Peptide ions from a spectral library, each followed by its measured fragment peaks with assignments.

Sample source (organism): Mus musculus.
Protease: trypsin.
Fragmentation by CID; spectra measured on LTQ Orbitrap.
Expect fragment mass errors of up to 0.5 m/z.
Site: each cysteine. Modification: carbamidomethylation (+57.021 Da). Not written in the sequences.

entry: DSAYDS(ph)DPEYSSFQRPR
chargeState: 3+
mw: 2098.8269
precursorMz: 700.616
mz: [256.1,439.3,520.9,554.3,555.4,573.3,609.8,633.5,634.5,650.3,652.7,653.3,656.3,662.0,663.0,667.2,668.1,669.2,675.7,679.2,682.4,688.9,691.3,691.9,725.8,730.3,738.2,775.0,783.5,832.5,844.5,864.8,865.4,900.3,905.2,913.8,914.4,949.5,950.6,998.1]
h: [6,5,5,5,6,7,37,99,10,7,5,4,6,44,8,9,21,5,6,5,15,8,15,11,8,5,6,41,32,100,7,7,16,5,6,89,62,47,6,11]
label: ["b3-H2O+","y7++","y8++",null,"y13+++",null,"y14+++","y15+++ or y10++",null,"b12-H3PO4++",null,null,null,null,null,null,"precursor-H3PO4+++",null,null,null,"y11-H2O++",null,"y11++ or a6+",null,"y12-H3PO4++",null,null,"y12++","y13-H3PO4++","y13++",null,"y14-H3PO4++",null,"y15-H3PO4++",null,"y14++",null,"y15++",null,null]
Confidence in the match: 99%

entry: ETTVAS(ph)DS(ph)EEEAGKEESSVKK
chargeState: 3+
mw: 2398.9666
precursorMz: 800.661
mz: [385.2,394.9,413.0,467.9,484.1,496.3,532.0,548.5,660.8,661.5,690.2,691.1,718.5,729.9,750.5,751.6,752.3,756.4,762.3,763.2,768.2,774.5,782.7,783.4,788.8,789.8,808.7,848.7,866.7,893.0,936.5,937.4,950.1,951.0,985.6,986.4,1035.4,1079.2,1085.5,1086.5]
h: [1,2,3,1,2,3,1,1,2,1,2,1,2,1,2,3,1,12,100,2,9,1,9,3,27,2,2,2,1,4,13,2,11,2,11,6,3,1,3,2]
label: [null,null,null,null,null,"y9++",null,null,null,null,null,null,null,null,null,null,null,"a7+",null,null,"precursor-H3PO4+++",null,null,null,"b14-H2O++",null,null,null,null,null,"y17-H3PO4++",null,"y16++",null,"y17++",null,"y18++",null,"y19++",null]
Confidence in the match: 95%